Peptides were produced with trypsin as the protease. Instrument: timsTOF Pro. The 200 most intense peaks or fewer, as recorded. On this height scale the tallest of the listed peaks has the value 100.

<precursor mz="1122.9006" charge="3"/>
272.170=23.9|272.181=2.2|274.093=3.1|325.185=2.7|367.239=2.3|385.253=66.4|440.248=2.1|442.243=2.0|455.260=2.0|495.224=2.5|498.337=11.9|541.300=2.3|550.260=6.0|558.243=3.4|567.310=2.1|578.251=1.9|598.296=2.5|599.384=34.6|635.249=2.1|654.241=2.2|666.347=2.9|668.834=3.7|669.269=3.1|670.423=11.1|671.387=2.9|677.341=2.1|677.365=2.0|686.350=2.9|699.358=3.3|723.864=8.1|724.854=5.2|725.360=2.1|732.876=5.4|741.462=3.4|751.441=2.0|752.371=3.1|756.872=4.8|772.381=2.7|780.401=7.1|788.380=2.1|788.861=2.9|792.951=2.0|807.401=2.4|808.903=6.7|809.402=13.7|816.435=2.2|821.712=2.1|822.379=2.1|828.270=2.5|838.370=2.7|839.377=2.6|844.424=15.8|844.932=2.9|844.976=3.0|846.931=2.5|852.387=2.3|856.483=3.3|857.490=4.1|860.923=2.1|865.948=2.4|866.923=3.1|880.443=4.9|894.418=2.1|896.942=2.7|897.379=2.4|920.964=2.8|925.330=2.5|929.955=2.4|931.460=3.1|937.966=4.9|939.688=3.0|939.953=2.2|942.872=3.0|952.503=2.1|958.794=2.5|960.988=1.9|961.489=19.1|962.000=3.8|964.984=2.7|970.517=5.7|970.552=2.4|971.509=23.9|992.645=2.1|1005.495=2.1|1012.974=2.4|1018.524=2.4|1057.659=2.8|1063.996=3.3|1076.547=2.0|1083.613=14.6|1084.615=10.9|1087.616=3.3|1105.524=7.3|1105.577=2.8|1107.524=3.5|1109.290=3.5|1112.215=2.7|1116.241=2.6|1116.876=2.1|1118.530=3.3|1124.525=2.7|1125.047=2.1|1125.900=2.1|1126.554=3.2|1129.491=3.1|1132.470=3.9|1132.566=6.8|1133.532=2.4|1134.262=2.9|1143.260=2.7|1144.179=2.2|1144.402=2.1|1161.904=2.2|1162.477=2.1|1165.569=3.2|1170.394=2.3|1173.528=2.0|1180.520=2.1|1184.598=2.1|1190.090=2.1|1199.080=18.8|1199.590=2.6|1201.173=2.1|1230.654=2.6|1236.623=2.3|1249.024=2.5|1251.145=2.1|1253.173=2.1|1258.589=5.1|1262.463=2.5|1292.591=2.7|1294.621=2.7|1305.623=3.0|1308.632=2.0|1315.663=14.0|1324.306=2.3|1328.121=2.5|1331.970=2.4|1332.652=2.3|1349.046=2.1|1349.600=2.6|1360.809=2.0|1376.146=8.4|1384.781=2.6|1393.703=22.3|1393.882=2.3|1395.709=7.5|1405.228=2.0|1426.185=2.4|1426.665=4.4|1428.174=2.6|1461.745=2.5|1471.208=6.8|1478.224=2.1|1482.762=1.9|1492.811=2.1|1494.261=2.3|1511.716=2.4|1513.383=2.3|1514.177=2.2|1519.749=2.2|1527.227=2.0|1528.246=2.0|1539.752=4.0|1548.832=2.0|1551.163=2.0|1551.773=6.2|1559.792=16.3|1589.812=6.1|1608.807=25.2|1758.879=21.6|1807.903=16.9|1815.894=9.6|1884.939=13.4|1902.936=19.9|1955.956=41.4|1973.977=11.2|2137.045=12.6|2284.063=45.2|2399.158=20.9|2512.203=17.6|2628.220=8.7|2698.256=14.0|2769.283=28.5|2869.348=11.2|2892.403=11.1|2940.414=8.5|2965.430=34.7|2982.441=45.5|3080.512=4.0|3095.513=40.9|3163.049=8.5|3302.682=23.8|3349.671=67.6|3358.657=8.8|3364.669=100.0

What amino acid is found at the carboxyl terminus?
R (arginine).

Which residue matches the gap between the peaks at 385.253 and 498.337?
The gap amounts to 113.084; the matching residue is leucine or isoleucine (L/I) at residue mass 113.084.

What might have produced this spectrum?
ALQLDYYHTPLMIGAAGSAYM[+15.9949]INDAATILPR
Estimated confidence: very strong, 99%

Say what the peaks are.
- y2, 272.17
- y3, 385.25
- internal-AYM[+15.9949]I, 495.22
- y4, 498.34
- b5, 541.30
- y5, 599.38
- y6, 670.42
- b6-H2O, 686.35
- b12(2+), 723.86
- y13(2+), 732.88
- y7, 741.46
- b13(2+), 780.40
- b14(2+), 808.90
- b15(2+), 844.42
- b15(2+) isotope, 844.93
- y8, 856.48
- y17-H2O(2+), 866.92
- y19(2+), 960.99
- y9, 970.52
- y10, 1083.61
- y10 isotope, 1084.62
- b9, 1105.52
- precursor-H2O(3+), 1116.88
- b21-H2O(2+), 1133.53
- b22-H2O(2+), 1190.09
- b22(2+), 1199.08
- b22(2+) isotope, 1199.59
- y11, 1230.65
- b11, 1315.66
- b26-NH3(2+), 1376.15
- y12, 1393.70
- b27-H2O(2+), 1426.19
- b27-NH3(2+), 1426.67
- y27(2+), 1471.21
- b29-NH3(2+), 1539.75
- y14, 1551.77
- b13, 1559.79
- y15, 1608.81
- b16, 1758.88
- y18, 1807.90
- b17, 1815.89
- b18-H2O, 1884.94
- b18, 1902.94
- b19-H2O, 1955.96
- b19, 1973.98
- b20, 2137.05
- b21, 2284.06
- b27, 2869.35
- b28-NH3, 2965.43
- b28, 2982.44
- b29, 3095.51

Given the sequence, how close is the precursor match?
Expected m/z 1122.9002; deviation +0.3 ppm.

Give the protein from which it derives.
Vitellogenin domain-containing protein (A0A8C1W8P9, Cyprinus carpio), residues 623 to 653; the same sequence is also encoded elsewhere (other genes: 19).

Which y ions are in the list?
y2, y3, y4, y5, y6, y7, y8, y9, y10, y11, y12, y13, y14, y15, y18, y19 and y27.

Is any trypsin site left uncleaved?
Count: 0.